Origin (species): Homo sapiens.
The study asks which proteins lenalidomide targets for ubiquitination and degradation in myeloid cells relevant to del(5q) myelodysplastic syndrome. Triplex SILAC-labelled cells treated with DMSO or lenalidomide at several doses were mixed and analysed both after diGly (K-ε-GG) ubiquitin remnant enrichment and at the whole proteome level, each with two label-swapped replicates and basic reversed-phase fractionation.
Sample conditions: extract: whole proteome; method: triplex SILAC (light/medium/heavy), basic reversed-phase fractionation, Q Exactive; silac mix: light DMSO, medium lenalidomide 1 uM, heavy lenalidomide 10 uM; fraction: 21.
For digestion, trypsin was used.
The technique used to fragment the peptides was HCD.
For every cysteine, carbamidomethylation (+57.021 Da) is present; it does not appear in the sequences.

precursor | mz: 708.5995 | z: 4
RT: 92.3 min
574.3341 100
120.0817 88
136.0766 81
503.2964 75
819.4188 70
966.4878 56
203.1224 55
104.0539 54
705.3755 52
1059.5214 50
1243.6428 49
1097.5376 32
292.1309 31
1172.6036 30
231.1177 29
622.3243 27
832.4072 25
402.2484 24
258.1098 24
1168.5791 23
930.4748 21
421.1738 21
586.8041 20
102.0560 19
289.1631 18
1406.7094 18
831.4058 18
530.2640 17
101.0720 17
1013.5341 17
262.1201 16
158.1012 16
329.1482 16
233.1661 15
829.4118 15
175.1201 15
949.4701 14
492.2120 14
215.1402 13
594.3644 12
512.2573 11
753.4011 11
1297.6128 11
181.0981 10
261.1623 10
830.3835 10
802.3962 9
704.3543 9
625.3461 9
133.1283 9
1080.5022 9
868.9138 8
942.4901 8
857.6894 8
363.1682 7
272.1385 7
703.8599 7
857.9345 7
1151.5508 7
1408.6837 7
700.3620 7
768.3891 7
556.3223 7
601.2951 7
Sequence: MVVSREEVELAYQEAMFNMATLNR (99%)
Molecular formula: C121H195N33O39S3; Precursor error: +8.4 ppm; Cleavages seen: 18 of 23
Peak labels: 101.0720 -> imm(Q); 102.0560 -> imm(E); 104.0539 -> imm(M); 120.0817 -> imm(F); 136.0766 -> imm(Y); 175.1201 -> y(1); 203.1224 -> a(2); 215.1402 -> int(TL); 231.1177 -> b(2); 258.1098 -> int(QE); 262.1201 -> int(FN); 272.1385 -> y(2)-17; 289.1631 -> y(2); 292.1309 -> int(YQ); 329.1482 -> int(QEA); 363.1682 -> int(AYQ); 402.2484 -> y(3); 421.1738 -> int(YQE); 492.2120 -> int(AYQE); 503.2964 -> y(4); 530.2640 -> b(9)^2+; 556.3223 -> y(5)-18; 574.3341 -> y(5); 586.8041 -> b(10)^2+; 622.3243 -> b(11)^2+; 703.8599 -> b(12)^2+; 705.3755 -> y(6); 802.3962 -> y(7)-17; 819.4188 -> y(7); 830.3835 -> y(14)^2+; 831.4058 -> b(7); 832.4072 -> b(14)^2+; 930.4748 -> b(8); 949.4701 -> y(8)-17; 966.4878 -> y(8); 1059.5214 -> b(9); 1080.5022 -> y(9)-17; 1097.5376 -> y(9); 1151.5508 -> y(10)-17; 1172.6036 -> b(10); 1243.6428 -> b(11); 1297.6128 -> y(11); 1406.7094 -> b(12)